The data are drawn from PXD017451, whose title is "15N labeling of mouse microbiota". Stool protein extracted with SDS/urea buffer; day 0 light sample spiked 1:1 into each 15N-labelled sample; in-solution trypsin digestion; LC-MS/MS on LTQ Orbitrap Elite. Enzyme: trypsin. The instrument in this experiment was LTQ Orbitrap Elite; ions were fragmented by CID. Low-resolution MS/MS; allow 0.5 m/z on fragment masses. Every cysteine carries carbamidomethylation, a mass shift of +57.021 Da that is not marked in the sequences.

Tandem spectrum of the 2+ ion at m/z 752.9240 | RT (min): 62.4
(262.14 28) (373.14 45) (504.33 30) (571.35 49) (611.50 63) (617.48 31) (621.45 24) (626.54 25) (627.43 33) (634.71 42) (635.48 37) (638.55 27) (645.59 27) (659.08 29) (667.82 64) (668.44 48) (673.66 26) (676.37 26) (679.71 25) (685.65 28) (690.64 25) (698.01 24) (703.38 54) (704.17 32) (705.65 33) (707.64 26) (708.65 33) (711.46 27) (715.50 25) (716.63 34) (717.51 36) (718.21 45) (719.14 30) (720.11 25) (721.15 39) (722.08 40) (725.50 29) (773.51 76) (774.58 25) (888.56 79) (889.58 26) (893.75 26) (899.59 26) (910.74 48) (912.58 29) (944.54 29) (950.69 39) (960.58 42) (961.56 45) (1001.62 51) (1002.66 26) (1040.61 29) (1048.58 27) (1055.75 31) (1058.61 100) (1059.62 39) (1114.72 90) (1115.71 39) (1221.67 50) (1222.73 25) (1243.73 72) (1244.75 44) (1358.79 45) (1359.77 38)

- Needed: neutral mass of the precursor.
  M = (m/z − 1.00728) × 2 = 1503.833 Da.

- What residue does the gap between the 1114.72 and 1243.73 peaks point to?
  Observed difference: 129.01. Matching residue: glutamate (E). Residue mass: 129.04.

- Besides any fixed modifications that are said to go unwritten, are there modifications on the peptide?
  No.

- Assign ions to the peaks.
  y(9) 1058.61, b(10) 1114.72, y(7) 888.56, y(6) 773.51, b(11) 1243.73, y(10)++ 611.50, y(12)++ 703.38, y(8) 1001.62, y(10) 1221.67, b(12) 1358.79, b(11) M+1 1244.75, y(9) M+1 1059.62, b(10) M+1 1115.71, b(12) M+1 1359.77, y(5) or b(6) 617.48, y(4) or b(5) 504.33, y(11)-H2O++ 659.08, y(9)-H2O 1040.61, y(2) 262.14, y(7) M+1 889.58, y(8) M+1 1002.66, y(6) M+1 774.58, y(10) M+1 1222.73

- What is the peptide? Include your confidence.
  {"VALYGIDRLIEDK": 0.99}